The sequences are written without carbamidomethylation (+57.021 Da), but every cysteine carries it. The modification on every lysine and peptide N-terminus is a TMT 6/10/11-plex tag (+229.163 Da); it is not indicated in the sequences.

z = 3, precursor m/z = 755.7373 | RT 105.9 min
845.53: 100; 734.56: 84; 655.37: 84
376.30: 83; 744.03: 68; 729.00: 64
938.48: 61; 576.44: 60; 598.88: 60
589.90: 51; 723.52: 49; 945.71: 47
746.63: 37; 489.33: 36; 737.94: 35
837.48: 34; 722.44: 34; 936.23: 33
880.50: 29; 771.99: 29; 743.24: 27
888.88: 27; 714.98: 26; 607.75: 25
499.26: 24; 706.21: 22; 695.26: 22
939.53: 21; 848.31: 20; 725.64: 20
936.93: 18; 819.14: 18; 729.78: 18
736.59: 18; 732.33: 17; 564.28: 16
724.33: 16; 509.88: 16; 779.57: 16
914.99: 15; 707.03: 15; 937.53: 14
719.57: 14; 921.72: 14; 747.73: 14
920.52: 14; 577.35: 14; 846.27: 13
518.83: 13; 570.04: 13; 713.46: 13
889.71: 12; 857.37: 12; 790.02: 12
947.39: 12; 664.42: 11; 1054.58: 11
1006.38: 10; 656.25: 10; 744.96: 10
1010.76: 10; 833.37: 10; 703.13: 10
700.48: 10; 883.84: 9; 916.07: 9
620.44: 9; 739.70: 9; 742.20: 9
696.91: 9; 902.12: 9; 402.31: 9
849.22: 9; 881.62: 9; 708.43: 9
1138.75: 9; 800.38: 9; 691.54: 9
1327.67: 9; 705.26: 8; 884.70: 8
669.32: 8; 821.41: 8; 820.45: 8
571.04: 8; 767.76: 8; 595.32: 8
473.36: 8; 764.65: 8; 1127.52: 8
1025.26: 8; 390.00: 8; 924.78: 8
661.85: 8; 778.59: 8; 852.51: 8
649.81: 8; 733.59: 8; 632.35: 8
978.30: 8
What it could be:
  HLDLASCTSITNM(+15.99)SLK, probability 0.99
Formula: C90[13C]8H167N23[15N]2O31S2
Precursor mass error: -0.4 ppm
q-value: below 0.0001
Protein's organism: Homo sapiens
Measured neutral mass: 2264.190 Da
Residues whose order the peaks leave open: H1-D3
Peak identities: 376.30: y1, 489.33: y2, 564.28: b8^2, 570.04: y8^2, 576.44: y3, 595.32: b3, 598.88: b9-18^2, 607.75: b9^2, 620.44: y9^2, 655.37: b10-18^2, 664.42: b10^2, 700.48: y10^2, 708.43: b4, 714.98: b11^2, 723.52: y4, 724.33: y4 isotope, 744.03: y11^2, 771.99: b12^2, 779.57: y12^2 or b5, 820.45: y5-17, 837.48: y5, 845.53: b13^2, 888.88: b14^2, 920.52: y6-18, 938.48: y6, 939.53: y6 isotope, 945.71: b15^2, 1127.52: b8, 1327.67: b10

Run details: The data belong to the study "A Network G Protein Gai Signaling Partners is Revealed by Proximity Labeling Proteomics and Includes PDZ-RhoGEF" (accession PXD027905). Sample: Homo sapiens. Protease used: trypsin. Note that the data were acquired on Orbitrap Fusion with CID fragmentation. MS2 resolution: low (0.5 m/z tolerance).